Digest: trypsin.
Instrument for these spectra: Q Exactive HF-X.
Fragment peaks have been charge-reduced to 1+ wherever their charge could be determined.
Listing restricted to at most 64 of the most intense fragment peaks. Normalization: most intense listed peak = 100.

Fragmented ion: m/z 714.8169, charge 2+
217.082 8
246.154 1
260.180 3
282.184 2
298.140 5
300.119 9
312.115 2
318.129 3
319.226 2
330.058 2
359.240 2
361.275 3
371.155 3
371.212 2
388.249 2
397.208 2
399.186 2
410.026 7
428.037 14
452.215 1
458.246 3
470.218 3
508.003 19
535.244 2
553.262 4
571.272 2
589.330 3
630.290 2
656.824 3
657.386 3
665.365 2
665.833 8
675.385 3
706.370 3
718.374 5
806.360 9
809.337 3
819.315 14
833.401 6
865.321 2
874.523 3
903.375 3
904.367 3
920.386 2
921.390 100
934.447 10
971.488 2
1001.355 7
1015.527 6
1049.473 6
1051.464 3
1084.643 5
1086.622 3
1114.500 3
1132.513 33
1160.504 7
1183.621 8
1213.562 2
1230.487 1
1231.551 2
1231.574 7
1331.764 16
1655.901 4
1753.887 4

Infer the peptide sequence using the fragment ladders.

With m/z 714.8169 and charge 2+, the precursor has a neutral mass of 1427.619 Da.

From a start of water plus a proton (19.018), the y ions read from the C-terminal end:
y2 246.154: +227.136 = a gap that could be A + R, or L/I + N, or Q + V
y3 359.240: +113.086 = L/I
y5 589.330: +230.090 = a gap that could be E + T, or M + V
y6 718.374: +129.044 = E
y7 833.401: +115.027 = D
y8 934.447: +101.046 = T
y9 1049.473: +115.026 = D
y10 1230.487: +181.014 = T(+79.97)
MH+ exceeds the last y ion by 198.14, corresponding to possibly V + V

Result: {198.14}T(+79.97)DTDE{230.090}L{227.136}, incomplete where a mass is shown. Leu and Ile weigh the same, so both are written L.

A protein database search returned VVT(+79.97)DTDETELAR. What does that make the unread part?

198.14: VV, 198.137 by calculation
230.090: TE, 230.090 by calculation
227.136: AR, 227.138 by calculation
The peptide's calculated mass is 1427.618 Da.

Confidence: near certain
Fragment annotation: 246.15 -> y2, 359.24 -> y3, 589.33 -> y5, 718.37 -> y6, 833.40 -> y7, 934.45 -> y8, 1049.47 -> y9, 1230.49 -> y10, 1132.51 -> y10-H3PO4, 1231.57 -> y11-H3PO4, 282.18 -> b3-H3PO4, 397.21 -> b4-H3PO4, 665.83 -> p-H3PO4^2